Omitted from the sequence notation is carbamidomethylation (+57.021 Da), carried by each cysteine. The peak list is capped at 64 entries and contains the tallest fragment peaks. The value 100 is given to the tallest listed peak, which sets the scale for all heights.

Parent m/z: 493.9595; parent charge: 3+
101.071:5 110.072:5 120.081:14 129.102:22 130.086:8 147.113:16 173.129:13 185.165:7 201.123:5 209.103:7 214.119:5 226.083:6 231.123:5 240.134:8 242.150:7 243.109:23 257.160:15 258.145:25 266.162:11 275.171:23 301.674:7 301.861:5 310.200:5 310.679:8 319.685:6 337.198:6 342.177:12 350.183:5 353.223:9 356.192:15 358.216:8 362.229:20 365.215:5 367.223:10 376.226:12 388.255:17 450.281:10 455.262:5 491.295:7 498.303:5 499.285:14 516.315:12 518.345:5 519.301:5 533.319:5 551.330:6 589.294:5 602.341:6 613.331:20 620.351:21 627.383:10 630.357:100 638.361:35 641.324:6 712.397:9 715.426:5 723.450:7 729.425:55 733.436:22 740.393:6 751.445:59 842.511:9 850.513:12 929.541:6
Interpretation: KHALTSLVNQIQK [secure, 99%]
PTMs: none
Theoretical neutral mass: 1478.8569 Da
Intensity explained: 82%
Bonds covered: 11 of 12
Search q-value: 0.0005
Organism: Stylophora pistillata
Precursor neutral mass: 1478.857 Da
Order not shown by the fragments: K1-H2
Peaks accounted for: 147.113 (y1); 275.171 (y2); 388.255 (y3); 516.315 (y4); 630.357 (y5); 729.425 (y6); 365.215 (y6^2); 842.511 (y7); 929.541 (y8); 266.162 (b2); 337.198 (b3); 450.281 (b4); 551.330 (b5); 638.361 (b6); 319.685 (b6^2); 751.445 (b7); 376.226 (b7^2); 850.513 (b8); 129.102 (y1-18); 130.086 (y1-17); 257.160 (y2-18); 258.145 (y2-17); 498.303 (y4-18); 499.285 (y4-17); 613.331 (y5-17); 712.397 (y6-17); 533.319 (b5-18); 620.351 (b6-18); 310.679 (b6-18^2); 733.436 (b7-18); 367.223 (b7-18^2); 723.450 (a7); 173.129 (internal SL-28); 201.123 (internal SL); 209.103 (internal HA); 214.119 (internal VN); 242.150 (internal QI); 243.109 (internal NQ); 342.177 (internal VNQ); 356.192 (internal NQI); 455.262 (internal LVNQ); 101.071 (imm(Q)); 110.072 (imm(H))

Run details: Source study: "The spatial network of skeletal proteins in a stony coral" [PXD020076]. The material is from Stylophora pistillata. The sample: material: skeleton (cleaned skeletal powder); treatment: BS3 cross-linking; extract: EDTA-soluble skeletal organic matrix. For digestion, trypsin was used. What were the spectra measured on? Q Exactive HF.